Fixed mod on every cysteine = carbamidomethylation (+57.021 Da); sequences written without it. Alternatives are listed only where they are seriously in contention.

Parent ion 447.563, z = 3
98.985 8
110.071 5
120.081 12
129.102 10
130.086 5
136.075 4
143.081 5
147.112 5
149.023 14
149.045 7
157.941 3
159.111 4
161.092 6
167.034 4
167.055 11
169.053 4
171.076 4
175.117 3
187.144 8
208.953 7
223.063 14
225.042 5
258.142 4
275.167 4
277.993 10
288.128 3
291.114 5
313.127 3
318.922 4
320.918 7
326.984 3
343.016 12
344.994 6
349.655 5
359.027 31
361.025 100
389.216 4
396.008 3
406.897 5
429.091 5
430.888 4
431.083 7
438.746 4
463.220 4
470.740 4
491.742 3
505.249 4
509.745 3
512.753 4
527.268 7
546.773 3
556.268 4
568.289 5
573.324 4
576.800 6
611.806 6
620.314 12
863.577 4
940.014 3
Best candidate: TFTDEPYGIAVK [probable, 90%]
Calculated monoisotopic mass: 1339.6660 Da | Matched intensity: 14% | Bonds covered: 5 of 11 | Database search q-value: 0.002 | Organism: Bacillus atrophaeus
Peaks accounted for:
  620.31 y(11) 2+
  120.08 immonium F
  129.10 y(1)-H2O
  611.81 y(11)-NH3 2+
  130.09 y(1)-NH3
  147.11 y(1)
  438.75 y(8) 2+
  159.11 y(3) 2+
  136.08 immonium Y
  546.77 y(10) 2+

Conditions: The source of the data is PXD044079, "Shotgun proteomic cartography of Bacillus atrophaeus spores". The biological source of the sample is Bacillus atrophaeus ATCC 9372. Sample details: strain: ATCC 9372; material: spores; extract: SDS-PAGE single band, trypsin digest. The proteins were cleaved with trypsin. Analysis was carried out on Q Exactive HF.